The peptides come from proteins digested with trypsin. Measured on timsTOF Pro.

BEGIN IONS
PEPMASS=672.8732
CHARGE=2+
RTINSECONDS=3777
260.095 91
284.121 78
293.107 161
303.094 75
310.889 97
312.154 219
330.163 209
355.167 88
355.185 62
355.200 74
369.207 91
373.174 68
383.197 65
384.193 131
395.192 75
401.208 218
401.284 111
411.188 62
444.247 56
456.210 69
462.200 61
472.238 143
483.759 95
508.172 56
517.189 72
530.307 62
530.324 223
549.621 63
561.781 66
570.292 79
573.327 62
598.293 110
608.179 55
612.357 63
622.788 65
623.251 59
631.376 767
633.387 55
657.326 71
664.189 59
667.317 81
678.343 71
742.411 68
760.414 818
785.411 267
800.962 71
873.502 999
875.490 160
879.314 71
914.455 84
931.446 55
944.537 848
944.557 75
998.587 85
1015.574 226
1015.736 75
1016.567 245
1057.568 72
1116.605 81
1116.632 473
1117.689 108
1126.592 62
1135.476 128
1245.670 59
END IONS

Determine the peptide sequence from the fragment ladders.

Neutral precursor mass: 1343.732 Da, from m/z 672.8732 at charge 2+.

Start at 19.018 (water plus a proton) and follow the y series from the C-terminus:
y(n) 401.284: +382.266 = a gap, left open
y(n) 530.324: +129.040 = E
y(n) 631.376: +101.052 = T
y(n) 760.414: +129.038 = E
y(n) 873.502: +113.088 = L/I
y(n) 944.537: +71.035 = A
y(n) 1015.574: +71.037 = A
y(n) 1116.632: +101.058 = T
y(n) 1245.670: +129.038 = E
What remains between the final y ion and the whole peptide (MH+)? 99.07 = V

b ladder from the N-terminus, baseline proton = 1.007:
b(n) 330.163: +329.156 = a gap, left open
b(n) 401.208: +71.045 = A
b(n) 472.238: +71.030 = A

What the steps support is VETAALETE(382.266 Da); they leave the rest open. Each L may be isoleucine.

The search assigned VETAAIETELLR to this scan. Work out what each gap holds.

382.266: LLR, 382.269 by calculation
The peptide's calculated mass is 1343.730 Da.

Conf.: 99%
Identified fragments:
- y7, 873.50
- y8, 944.54
- y6, 760.41
- y5, 631.38
- y10, 1116.63
- y9, 1015.57
- y4, 530.32
- b3-H2O, 312.15
- b4, 401.21
- b3, 330.16
- b5, 472.24
- y3, 401.28
- y6-H2O, 742.41
- b4-H2O, 383.20
- y11, 1245.67